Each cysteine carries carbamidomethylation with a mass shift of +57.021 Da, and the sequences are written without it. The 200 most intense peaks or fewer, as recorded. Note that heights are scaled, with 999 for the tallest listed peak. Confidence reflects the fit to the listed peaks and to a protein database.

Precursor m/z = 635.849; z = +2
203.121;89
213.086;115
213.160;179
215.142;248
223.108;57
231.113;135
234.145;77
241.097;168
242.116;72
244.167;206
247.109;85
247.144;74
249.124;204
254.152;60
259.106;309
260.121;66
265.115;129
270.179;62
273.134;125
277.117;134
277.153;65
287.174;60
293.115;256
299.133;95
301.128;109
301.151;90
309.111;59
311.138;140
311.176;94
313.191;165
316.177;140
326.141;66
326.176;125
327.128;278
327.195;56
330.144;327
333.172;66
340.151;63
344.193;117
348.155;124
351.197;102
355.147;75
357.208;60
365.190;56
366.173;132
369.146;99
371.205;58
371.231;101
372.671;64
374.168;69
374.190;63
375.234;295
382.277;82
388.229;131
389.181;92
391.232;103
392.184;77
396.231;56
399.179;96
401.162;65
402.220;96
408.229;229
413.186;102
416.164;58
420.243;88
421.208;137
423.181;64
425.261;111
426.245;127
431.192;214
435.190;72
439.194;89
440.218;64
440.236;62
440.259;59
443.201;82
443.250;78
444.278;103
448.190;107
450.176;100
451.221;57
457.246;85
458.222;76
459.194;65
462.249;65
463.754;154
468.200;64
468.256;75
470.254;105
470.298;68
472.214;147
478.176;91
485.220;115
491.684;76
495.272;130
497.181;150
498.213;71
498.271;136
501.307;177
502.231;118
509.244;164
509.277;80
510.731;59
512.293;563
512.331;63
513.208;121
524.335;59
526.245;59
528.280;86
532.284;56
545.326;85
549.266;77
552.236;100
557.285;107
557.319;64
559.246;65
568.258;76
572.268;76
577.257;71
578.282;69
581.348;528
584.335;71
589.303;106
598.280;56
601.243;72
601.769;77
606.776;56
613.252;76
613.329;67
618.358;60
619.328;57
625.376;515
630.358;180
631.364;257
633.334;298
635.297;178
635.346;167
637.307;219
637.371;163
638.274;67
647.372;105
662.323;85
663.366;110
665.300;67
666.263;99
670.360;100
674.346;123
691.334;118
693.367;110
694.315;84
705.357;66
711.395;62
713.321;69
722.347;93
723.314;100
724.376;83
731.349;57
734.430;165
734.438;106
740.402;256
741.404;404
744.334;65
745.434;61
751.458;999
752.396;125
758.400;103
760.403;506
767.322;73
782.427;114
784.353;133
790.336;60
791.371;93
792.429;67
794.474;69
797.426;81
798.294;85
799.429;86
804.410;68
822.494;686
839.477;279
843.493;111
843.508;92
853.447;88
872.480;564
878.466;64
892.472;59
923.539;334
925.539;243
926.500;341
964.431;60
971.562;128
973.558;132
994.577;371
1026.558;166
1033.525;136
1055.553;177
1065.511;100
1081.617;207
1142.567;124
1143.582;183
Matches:
* [+42.0106]-FSATAGLGVIHR	0.75
Observed mass: 1269.683 Da
Ions assigned:
ion	m/z
y7	751.458
y8	822.494
y5	581.348
y10	994.577
y9	923.539
b3-H2O	330.144
b2-H2O	259.106
b4-H2O	431.192
y11	1081.617
a2	249.124
y7-NH3	734.430
b2	277.117
b3	348.155
b5-H2O	502.231
y3	425.261
internal-ATAG	301.151
a6	549.266
b6	577.257
b6-H2O	559.246
internal-LGV	270.179
y4	524.335

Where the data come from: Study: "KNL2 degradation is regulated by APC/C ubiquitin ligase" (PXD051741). Biological source: Arabidopsis thaliana. Experimental condition: extract: IgG bead affinity purification, in-gel tryptic digest. The protease here was trypsin. Instrument for these spectra: maXis.